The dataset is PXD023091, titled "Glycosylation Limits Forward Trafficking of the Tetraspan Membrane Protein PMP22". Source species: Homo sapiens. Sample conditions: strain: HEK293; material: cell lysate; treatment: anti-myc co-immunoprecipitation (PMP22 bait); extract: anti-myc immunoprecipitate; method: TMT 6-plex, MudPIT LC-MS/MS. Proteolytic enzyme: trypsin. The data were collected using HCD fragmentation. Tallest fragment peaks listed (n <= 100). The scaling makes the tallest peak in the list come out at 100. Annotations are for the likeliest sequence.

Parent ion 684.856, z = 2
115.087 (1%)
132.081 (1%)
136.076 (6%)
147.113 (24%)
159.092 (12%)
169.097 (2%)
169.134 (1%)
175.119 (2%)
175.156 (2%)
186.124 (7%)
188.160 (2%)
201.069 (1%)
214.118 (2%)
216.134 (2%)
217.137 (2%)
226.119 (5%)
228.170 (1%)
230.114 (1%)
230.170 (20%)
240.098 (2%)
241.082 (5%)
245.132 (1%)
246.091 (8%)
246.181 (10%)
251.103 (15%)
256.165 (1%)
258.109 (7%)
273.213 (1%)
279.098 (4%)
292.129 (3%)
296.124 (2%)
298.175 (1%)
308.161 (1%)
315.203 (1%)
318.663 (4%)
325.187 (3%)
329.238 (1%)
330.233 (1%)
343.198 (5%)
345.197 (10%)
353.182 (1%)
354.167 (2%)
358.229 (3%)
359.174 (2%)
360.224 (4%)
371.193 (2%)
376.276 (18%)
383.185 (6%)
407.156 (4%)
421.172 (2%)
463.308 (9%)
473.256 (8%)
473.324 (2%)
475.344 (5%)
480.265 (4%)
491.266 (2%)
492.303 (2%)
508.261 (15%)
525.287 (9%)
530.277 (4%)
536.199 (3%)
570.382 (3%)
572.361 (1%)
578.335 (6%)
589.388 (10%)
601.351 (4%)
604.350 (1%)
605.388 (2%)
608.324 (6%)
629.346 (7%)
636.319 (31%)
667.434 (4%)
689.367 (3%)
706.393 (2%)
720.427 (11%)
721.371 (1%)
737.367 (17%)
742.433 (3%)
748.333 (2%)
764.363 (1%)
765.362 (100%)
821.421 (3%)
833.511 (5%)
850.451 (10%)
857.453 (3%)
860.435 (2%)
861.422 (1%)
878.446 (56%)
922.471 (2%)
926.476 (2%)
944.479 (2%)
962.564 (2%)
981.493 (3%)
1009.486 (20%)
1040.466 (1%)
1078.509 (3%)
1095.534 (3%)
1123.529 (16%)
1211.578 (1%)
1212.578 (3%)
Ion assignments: y1 = 376.276, y2 = 475.344, y3 = 589.388, y4 = 720.427, y5 = 833.511, y6 = 962.564, b2 = 279.098, b3 = 407.156, b4 = 536.199, y3-NH3 = 572.361, a2 = 251.103, imm Y = 136.076, intact tag = 230.170
Likeliest peptide: DYQELMNVK[TMT6plex] (90%)
Calculated monoisotopic mass: 1367.6958 Da; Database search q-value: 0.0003; Order not shown by the fragments: D1-Y2